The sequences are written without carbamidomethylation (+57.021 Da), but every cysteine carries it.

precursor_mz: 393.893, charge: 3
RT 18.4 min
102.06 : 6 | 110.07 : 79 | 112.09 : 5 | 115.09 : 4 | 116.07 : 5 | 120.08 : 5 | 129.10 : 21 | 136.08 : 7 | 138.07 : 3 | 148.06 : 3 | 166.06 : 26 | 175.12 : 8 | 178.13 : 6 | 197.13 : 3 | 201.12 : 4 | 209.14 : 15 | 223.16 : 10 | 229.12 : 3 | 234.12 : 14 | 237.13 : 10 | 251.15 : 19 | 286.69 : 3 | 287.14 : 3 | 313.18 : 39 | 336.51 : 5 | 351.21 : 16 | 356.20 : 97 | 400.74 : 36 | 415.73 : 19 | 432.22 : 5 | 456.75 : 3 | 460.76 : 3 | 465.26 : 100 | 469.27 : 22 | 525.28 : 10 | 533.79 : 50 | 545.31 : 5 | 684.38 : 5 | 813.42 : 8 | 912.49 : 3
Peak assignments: 148.06 [y1 +E], 432.22 [y3 +QR], 545.31 [y4 +I], 351.21 [y5++ +R], 415.73 [y6++ +E], 465.26 [y7++ +V], 533.79 [y8++ +H], 356.20 [y8+++], 251.15 [b2 +IH], 287.14 [y2-NH3], 684.38 [y5-NH3], 813.42 [y6-NH3], 912.49 [y7-NH3], 456.75 [y7-NH3++], 525.28 [y8-NH3++], 223.16 [a2], 201.12 [int(VE-CO)], 209.14 [int(HV-CO)], 229.12 [int(VE)], 237.13 [int(HV)], 102.06 [imm(E)], 110.07 [imm(H)], 112.09 [imm(R-NH3)]
Match: IHVERIQRE (99%)
Intensity explained: 70%; Bond coverage: 7 of 8; Observed mass: 1178.657 Da; Termini: one end was not made by the enzyme; Order not fixed by the main ion series: Q7-R8

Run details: Sample: Macrostomum lignano. Experimental condition: strain: DV1; material: tail tissue; extract: deglycosylated. Cleavage enzyme: Lys-N. MS/MS on Q Exactive, fragmentation by HCD.